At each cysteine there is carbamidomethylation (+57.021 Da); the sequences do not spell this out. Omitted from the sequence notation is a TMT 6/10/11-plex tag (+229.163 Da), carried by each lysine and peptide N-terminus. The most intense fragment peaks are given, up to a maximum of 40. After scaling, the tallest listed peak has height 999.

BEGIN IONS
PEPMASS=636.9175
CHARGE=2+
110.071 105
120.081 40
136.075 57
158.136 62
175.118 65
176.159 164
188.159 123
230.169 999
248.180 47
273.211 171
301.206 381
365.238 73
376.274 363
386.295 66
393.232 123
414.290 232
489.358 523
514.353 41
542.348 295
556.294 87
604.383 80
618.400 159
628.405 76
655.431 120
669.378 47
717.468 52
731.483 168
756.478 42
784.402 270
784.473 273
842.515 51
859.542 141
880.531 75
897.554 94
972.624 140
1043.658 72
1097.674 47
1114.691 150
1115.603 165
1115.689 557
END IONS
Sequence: ALQLELK - about even; alternatively AIQLELK - about even
These differ only by I and L, which have the same mass.
Neutral mass: 1271.820 Da
Marked peaks (best match):
mz,ion
376.274,y(1)
489.358,y(2)
618.400,y(3)
731.483,y(4)
859.542,y(5)
972.624,y(6)
301.206,b(1)
414.290,b(2)
542.348,b(3)
655.431,b(4)
784.473,b(5)
897.554,b(6)
842.515,y(5)-NH3
880.531,b(6)-NH3
273.211,a(1)
386.295,a(2)
514.353,a(3)
756.478,a(5)
628.405,precursor-NH3^2
230.169,cleaved tag

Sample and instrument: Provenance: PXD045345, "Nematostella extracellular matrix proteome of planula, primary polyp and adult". Organism of origin: Nematostella vectensis. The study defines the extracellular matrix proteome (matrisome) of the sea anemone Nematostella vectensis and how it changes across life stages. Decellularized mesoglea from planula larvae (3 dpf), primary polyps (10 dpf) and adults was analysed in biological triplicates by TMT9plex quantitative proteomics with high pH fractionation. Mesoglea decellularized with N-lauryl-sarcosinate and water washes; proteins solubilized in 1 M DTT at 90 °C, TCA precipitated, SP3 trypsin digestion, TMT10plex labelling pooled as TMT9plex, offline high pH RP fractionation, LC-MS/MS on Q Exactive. Recorded for this sample: material: decellularized mesoglea (extracellular matrix). The proteins underwent trypsin digestion. Source instrument: Q Exactive.